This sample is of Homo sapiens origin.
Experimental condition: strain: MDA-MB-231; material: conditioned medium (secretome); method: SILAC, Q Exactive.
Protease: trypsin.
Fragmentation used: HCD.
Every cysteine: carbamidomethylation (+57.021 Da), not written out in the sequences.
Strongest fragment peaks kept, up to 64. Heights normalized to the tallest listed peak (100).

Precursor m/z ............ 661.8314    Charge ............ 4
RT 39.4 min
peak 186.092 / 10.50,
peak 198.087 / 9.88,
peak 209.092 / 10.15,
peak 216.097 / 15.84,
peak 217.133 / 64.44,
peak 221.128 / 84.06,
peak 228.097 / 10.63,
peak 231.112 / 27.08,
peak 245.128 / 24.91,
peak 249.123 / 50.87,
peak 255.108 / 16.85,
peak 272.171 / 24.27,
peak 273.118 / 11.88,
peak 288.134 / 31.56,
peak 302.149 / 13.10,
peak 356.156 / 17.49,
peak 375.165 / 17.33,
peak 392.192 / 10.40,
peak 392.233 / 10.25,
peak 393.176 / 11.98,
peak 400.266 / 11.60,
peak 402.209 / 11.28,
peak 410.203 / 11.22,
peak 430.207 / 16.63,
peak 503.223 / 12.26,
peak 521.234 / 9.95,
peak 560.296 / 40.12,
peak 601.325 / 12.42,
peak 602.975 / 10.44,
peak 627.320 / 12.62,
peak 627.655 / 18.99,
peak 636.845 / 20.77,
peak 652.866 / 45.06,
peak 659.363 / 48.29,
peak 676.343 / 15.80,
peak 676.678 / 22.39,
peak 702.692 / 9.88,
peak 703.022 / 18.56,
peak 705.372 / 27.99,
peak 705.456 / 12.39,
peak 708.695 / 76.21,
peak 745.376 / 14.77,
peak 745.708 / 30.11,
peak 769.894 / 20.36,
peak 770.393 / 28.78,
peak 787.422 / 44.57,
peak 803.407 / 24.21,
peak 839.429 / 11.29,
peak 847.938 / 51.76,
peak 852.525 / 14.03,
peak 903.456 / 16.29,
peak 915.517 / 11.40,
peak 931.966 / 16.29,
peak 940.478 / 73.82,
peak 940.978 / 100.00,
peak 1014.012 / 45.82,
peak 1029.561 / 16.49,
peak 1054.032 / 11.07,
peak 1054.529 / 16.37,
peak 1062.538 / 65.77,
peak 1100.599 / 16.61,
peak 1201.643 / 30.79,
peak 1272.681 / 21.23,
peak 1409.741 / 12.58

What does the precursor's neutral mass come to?
2643.296 Da, found by subtracting 1.00728 from the m/z and multiplying the difference by 4.

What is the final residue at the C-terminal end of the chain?
It is arginine (R).

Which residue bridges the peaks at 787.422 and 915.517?
A gap of 128.095 fits lysine (K), residue mass 128.095.

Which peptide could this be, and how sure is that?
FTGSQPFGQGVEHATANKQVCKPR
Probability correct: 0.99

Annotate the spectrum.
internal SQ-H2O (198.087) | internal SQ (216.097) | internal PF-CO (217.133) | a2 (221.128) | b2-H2O (231.112) | internal PF (245.128) | b2 (249.123) | internal GSQ-H2O (255.108) | y2 (272.171) | internal GSQ (273.118) | b3-H2O (288.134) | internal PFG (302.149) | b4-H2O (375.165) | b4 (393.176) | y3 (400.266) | internal QPFG (430.207) | b5-H2O (503.223) | b5 (521.234) | y4 (560.296) | y10++ (601.325) | y17+++ (627.320) | y17+++ 13C (627.655) | y11++ (636.845) | y5 (659.363) | y18+++ (676.343) | y18+++ 13C (676.678) | y12++ (705.372) | y19+++ (708.695) | y13++ (769.894) | y6-NH3 (770.393) | y6 (787.422) | y15-NH3++ (839.429) | y15++ (847.938) | y16-NH3++ (903.456) | y7 (915.517) | y17-NH3++ (931.966) | y17++ (940.478) | y17++ 13C (940.978) | y18++ (1014.012) | y8 (1029.561) | y19-NH3++ (1054.032) | y19-NH3++ 13C (1054.529) | y19++ (1062.538) | y9 (1100.599) | y10 (1201.643) | y11 (1272.681) | y12 (1409.741)